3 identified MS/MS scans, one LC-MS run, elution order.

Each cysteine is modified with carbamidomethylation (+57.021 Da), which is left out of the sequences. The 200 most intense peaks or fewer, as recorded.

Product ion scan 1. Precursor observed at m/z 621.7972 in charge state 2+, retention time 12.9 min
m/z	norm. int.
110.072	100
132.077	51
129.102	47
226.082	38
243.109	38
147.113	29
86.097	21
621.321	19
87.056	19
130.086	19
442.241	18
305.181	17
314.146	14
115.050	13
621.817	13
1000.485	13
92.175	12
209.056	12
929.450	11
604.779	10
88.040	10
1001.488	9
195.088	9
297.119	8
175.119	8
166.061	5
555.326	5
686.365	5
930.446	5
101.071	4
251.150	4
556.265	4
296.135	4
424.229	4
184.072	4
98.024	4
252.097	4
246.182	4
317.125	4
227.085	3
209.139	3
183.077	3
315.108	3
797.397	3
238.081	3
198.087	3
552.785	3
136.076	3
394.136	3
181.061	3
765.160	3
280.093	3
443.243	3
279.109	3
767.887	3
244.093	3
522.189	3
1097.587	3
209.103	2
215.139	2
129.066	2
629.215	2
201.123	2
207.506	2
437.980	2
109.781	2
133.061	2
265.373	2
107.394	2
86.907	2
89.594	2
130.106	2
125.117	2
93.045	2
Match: NQADQMIHGTK, 99%
Annotation: 147.113 y1, 305.181 y3, 442.241 y4, 555.326 y5, 686.365 y6, 929.450 y8, 1000.485 y9, 243.109 b2, 314.146 b3, 129.102 y1-18, 130.086 y1-17, 424.229 y4-18, 797.397 y7-17, 556.265 y10-17^2, 226.082 b2-17, 296.135 b3-18, 297.119 b3-17, 87.056 a1, 195.088 HG internal, 244.093 DQ internal, 251.150 IH internal, 86.097 imm L/I, 88.040 imm D, 101.071 imm Q, 110.072 imm H, 130.106 y1-18 isotope, 227.085 b2-17 isotope, 443.243 y4 isotope, 930.446 y8 isotope, 1001.488 y9 isotope

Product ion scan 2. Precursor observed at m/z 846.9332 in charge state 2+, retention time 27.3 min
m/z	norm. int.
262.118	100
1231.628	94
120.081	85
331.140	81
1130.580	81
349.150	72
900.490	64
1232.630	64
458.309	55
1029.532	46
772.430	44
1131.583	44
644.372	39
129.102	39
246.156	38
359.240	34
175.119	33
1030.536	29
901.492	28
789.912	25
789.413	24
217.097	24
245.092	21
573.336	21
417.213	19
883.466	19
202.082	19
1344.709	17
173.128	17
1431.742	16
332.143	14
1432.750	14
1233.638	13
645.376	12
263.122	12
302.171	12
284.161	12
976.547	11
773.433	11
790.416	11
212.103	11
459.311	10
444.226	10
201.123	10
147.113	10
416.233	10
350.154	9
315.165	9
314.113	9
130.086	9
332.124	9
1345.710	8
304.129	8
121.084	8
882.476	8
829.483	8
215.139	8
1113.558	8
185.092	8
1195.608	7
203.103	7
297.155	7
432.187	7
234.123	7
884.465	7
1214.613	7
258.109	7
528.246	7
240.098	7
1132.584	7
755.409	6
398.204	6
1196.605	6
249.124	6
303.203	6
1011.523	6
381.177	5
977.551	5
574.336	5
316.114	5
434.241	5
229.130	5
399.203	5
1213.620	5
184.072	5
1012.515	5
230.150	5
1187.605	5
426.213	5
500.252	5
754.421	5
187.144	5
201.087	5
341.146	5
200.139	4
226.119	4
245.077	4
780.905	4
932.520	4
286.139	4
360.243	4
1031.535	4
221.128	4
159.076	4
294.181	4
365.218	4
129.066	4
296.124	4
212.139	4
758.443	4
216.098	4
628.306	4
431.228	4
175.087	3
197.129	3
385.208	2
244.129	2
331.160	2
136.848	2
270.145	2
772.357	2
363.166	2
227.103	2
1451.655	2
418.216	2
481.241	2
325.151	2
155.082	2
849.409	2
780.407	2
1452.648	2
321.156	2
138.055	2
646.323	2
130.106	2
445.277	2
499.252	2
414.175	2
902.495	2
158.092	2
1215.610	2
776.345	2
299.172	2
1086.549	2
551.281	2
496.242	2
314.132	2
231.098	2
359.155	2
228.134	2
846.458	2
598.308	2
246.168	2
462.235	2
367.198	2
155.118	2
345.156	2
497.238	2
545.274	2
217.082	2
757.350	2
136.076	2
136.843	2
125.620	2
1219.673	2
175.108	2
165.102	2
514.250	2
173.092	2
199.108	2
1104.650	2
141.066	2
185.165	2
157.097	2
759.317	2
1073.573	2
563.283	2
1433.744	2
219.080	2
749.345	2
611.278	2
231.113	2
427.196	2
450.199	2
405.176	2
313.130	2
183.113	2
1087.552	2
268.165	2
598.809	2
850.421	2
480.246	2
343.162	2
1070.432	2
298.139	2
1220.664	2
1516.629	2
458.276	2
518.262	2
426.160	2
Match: FNSLTTEQQADVIAR, 99%
Annotation: 175.119 y1, 246.156 y2, 359.240 y3, 458.309 y4, 573.336 y5, 644.372 y6, 772.430 y7, 900.490 y8, 1029.532 y9, 1130.580 y10, 1231.628 y11, 1344.709 y12, 1431.742 y13, 262.118 b2, 349.150 b3, 462.235 b4, 563.283 b5, 158.092 y1-17, 229.130 y2-17, 754.421 y7-18, 755.409 y7-17, 882.476 y8-18, 883.466 y8-17, 1011.523 y9-18, 1113.558 y10-17, 1213.620 y11-18, 245.092 b2-17, 331.140 b3-18, 332.124 b3-17, 444.226 b4-18, 545.274 b5-18, 646.323 b6-18, 776.345 b7-17, 234.123 a2, 321.156 a3, 434.241 a4, 173.128 SL-28 internal, 175.108 TT-28 internal, 183.113 SL-18 internal, 184.072 NS-18 internal, 185.092 TT-18 internal, 187.144 LT-28 internal, 197.129 LT-18 internal, 201.123 SL internal, 202.082 NS internal, 203.103 TT internal, 215.139 LT internal, 231.098 TE internal, 240.098 EQ-18 internal, 258.109 EQ internal, 284.161 SLT-18 internal, 286.139 ADV internal, 297.155 NSL-18 internal, 302.171 SLT internal, 314.132 TTE-18 internal, 315.165 NSL internal, 332.143 TTE internal, 341.146 TEQ-18 internal, 359.155 TEQ internal, 120.081 imm F, 121.084 imm F isotope, 263.122 b2 isotope, 350.154 b3 isotope, 360.243 y3 isotope, 459.311 y4 isotope, 574.336 y5 isotope, 645.376 y6 isotope, 773.433 y7 isotope, 884.465 y8-17 isotope, 901.492 y8 isotope, 902.495 y8 2nd isotope, 1030.536 y9 isotope, 1031.535 y9 2nd isotope, 1131.583 y10 isotope, 1132.584 y10 2nd isotope, 1214.613 y11-18 isotope, 1215.610 y11-18 2nd isotope, 1232.630 y11 isotope, 1233.638 y11 2nd isotope, 1345.710 y12 isotope, 1432.750 y13 isotope, 1433.744 y13 2nd isotope

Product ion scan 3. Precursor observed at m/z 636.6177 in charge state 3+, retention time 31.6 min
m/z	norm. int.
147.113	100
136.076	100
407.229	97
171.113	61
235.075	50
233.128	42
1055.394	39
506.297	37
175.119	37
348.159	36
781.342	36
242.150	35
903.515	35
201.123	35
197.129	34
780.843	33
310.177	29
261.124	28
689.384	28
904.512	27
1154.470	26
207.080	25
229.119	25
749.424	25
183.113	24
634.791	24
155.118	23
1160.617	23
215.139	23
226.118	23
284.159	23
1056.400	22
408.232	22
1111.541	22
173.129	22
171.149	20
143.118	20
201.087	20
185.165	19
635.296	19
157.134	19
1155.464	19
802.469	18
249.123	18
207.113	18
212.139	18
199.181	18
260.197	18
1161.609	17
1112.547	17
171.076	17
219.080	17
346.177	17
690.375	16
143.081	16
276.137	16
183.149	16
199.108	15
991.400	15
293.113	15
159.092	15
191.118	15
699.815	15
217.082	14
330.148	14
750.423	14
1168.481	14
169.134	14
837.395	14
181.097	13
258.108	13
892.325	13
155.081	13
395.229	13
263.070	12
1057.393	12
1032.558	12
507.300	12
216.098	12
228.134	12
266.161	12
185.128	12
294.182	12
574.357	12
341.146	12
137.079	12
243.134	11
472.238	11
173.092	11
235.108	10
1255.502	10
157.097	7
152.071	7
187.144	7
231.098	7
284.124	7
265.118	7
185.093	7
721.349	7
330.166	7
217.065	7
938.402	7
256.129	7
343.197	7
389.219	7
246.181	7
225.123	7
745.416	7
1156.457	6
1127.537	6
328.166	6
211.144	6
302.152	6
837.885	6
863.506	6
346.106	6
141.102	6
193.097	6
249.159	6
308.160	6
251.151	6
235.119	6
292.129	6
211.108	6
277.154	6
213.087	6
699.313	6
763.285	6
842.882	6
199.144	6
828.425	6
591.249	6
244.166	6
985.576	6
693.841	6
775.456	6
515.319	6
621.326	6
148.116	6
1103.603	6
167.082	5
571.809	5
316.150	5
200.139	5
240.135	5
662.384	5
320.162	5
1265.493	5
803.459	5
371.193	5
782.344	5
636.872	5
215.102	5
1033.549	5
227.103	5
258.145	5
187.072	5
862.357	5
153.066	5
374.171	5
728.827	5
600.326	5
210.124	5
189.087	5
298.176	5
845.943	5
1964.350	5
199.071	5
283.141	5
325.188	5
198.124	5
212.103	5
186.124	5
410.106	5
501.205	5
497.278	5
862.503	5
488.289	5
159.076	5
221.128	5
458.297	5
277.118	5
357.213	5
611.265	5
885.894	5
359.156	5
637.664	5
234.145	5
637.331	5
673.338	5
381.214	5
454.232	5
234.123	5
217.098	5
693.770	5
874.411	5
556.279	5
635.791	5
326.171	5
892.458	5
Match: M[Oxidation]SIYEMMNRDDVPYK, 99%
Annotation: 147.113 y1, 310.177 y2, 407.229 y3, 506.297 y4, 621.326 y5, 892.458 y7, 634.791 y10^2, 699.313 y11^2, 780.843 y12^2, 837.395 y13^2, 235.075 b2, 348.159 b3, 389.219 y3-18, 488.289 y4-18, 171.076 b2-64, 217.065 b2-18, 284.159 b3-64, 330.148 b3-18, 1154.470 b9-18, 207.080 a2, 320.162 a3, 501.205 NRDD internal, 136.076 imm Y, 137.079 imm Y isotope, 148.116 y1 isotope, 408.232 y3 isotope, 507.300 y4 isotope, 635.296 y10^2 isotope, 781.342 y12^2 isotope, 1155.464 b9-18 isotope, 1156.457 b9-18 2nd isotope

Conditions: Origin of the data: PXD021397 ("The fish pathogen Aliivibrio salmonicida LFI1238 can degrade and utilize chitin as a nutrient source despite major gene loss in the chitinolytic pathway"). The sample was taken from Aliivibrio salmonicida LFI1238. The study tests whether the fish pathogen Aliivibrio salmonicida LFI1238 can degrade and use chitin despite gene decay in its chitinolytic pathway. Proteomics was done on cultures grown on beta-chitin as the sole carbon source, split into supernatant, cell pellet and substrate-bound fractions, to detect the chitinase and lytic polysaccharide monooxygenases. Protease: trypsin. MS instrument: Q Exactive | fragmentation: HCD.